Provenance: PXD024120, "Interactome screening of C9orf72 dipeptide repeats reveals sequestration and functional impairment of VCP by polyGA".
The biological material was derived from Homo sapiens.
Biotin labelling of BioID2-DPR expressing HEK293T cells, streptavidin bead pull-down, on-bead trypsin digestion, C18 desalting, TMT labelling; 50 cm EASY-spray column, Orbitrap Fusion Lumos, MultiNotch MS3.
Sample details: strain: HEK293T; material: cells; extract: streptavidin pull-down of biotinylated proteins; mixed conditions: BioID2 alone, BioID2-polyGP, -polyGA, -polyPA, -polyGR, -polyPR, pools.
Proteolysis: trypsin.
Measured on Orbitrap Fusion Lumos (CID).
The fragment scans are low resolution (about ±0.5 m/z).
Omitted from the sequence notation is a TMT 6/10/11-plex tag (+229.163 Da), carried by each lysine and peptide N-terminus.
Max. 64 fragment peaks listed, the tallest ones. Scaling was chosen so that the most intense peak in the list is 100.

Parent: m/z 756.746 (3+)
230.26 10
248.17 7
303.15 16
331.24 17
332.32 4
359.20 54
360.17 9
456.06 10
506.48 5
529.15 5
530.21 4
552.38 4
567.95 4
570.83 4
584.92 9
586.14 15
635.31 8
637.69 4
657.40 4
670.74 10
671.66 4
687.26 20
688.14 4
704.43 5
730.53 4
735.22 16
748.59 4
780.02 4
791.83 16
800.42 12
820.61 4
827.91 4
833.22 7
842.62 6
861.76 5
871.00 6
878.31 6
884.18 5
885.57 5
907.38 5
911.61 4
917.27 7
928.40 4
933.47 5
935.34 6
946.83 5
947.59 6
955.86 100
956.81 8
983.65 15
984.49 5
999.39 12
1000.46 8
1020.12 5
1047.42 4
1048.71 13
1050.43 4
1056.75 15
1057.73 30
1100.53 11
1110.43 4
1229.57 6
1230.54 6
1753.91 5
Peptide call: EPPKEETAQLTGPEAGR
Reliability: secure, 99%
Mods: only the fixed ones; Molecular formula: C92[13C]8H164N24[15N]2O33; Theoretical neutral mass: 2267.2163 Da; Intensity explained: 59%; Bonds covered: 11 of 16; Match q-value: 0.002; Protein match: Protein PRRC2A (PRRC2A, P48634); Measured neutral mass: 2267.216 Da; Order not fixed by the main ion series: P2-E5, P13-E14, A15-G16
Labelled peaks:
230.26 10 unassigned
248.17 7 unassigned
303.15 16 y3
331.24 17 a1
332.32 4 unassigned
359.20 54 b1
360.17 9 b1 iso1
456.06 10 unassigned
506.48 5 unassigned
529.15 5 y5
530.21 4 unassigned
552.38 4 unassigned
567.95 4 unassigned
570.83 4 unassigned
584.92 9 b6++
586.14 15 y6
635.31 8 b7++
637.69 4 unassigned
657.40 4 unassigned
670.74 10 b8++ or y13-H2O++
671.66 4 unassigned
687.26 20 y7
688.14 4 y7 iso1
704.43 5 unassigned
730.53 4 unassigned
735.22 16 b9++
748.59 4 unassigned
780.02 4 unassigned
791.83 16 b10++
800.42 12 y8
820.61 4 unassigned
827.91 4 unassigned
833.22 7 unassigned
842.62 6 unassigned
861.76 5 unassigned
871.00 6 unassigned
878.31 6 unassigned
884.18 5 unassigned
885.57 5 unassigned
907.38 5 unassigned
911.61 4 unassigned
917.27 7 unassigned
928.40 4 y9
933.47 5 unassigned
935.34 6 unassigned
946.83 5 unassigned
947.59 6 unassigned
955.86 100 y16++
956.81 8 unassigned
983.65 15 b14++
984.49 5 unassigned
999.39 12 y10
1000.46 8 y10 iso1
1020.12 5 unassigned
1047.42 4 b16++
1048.71 13 unassigned
1050.43 4 unassigned
1056.75 15 unassigned
1057.73 30 unassigned
1100.53 11 y11
1110.43 4 unassigned
1229.57 6 y12
1230.54 6 y12 iso1
1753.91 5 unassigned